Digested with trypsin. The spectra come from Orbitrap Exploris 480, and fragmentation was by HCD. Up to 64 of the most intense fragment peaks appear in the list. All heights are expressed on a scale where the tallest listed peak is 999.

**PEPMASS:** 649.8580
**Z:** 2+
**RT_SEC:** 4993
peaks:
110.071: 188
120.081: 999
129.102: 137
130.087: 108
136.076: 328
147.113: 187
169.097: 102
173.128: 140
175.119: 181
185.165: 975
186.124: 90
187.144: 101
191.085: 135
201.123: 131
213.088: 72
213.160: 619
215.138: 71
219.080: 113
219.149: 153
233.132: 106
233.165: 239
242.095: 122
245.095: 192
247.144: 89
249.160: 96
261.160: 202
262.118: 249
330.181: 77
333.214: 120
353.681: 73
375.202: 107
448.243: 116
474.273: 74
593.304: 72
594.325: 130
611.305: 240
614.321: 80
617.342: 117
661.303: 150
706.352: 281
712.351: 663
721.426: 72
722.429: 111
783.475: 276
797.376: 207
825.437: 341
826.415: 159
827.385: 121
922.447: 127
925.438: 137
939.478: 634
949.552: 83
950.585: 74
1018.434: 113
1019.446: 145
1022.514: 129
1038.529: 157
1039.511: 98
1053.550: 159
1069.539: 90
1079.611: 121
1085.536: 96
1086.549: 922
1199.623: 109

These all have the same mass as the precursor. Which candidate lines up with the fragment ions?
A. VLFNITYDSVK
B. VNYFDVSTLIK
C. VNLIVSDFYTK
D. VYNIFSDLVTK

VLFNITYDSVK, option A. Matched b and y fragment ions: 11 for A, 3 for B, 2 for C and 2 for D.

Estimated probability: 99%
Peak annotations: y1 +K = 147.113 | y3 +SV = 333.214 | y4 +D = 448.243 | y5 +Y = 611.305 | y6 +T = 712.351 | y7 +I = 825.437 | y8 +N = 939.478 | y9 +F = 1086.549 | y10 +L = 1199.623 | b2 +VL = 213.160 | b4 +FN = 474.273 | y1-H2O = 129.102 | y1-NH3 = 130.087 | y8-NH3 = 922.447 | a2 = 185.165 | int(IT-CO) = 187.144 | int(IT) = 215.138 | int(LF-CO) = 233.165 | int(LF) = 261.160 | int(FN) = 262.118 | int(LFN) = 375.202 | imm F = 120.081 | imm Y = 136.076